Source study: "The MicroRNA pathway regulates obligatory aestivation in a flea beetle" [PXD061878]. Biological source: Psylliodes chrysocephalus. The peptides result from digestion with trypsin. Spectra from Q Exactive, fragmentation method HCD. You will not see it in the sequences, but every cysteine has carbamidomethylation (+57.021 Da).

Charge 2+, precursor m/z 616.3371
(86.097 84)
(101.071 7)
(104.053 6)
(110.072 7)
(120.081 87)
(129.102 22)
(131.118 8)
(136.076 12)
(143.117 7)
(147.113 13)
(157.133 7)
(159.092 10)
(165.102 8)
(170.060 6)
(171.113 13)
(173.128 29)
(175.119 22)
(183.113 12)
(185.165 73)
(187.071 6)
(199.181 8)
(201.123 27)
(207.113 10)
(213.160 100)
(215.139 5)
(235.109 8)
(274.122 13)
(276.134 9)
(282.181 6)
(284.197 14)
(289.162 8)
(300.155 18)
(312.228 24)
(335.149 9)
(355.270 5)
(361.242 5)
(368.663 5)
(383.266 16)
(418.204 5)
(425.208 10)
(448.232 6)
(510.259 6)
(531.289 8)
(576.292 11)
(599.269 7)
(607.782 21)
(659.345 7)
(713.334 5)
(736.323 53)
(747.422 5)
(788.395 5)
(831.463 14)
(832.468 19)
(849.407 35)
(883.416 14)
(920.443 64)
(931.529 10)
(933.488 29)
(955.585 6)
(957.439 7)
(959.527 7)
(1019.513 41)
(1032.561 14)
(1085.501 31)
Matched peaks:
* 175.12 = y1 +R
* 335.15 = y2 +C
* 448.23 = y3 +I
* 576.29 = y4 +Q
* 736.32 = y5 +C
* 368.66 = y5++
* 849.41 = y6 +I
* 425.21 = y6++
* 920.44 = y7 +A
* 1019.51 = y8 +V
* 510.26 = y8++
* 213.16 = b2 +VL
* 312.23 = b3 +V
* 383.27 = b4 +A
* 185.17 = a2
* 355.27 = a4
* 143.12 = internal VA-CO
* 171.11 = internal VA
* 274.12 = internal IC
* 284.20 = internal LVA
* 86.10 = L/I immonium
* 101.07 = Q immonium
Top candidate: VLVAICQICR
Confidence: near certain
Close rivals: none in contention
Mods: only the fixed ones
Calculated mass: 1230.6577 Da
Mass error: +1.6 ppm
Explained intensity: 53%
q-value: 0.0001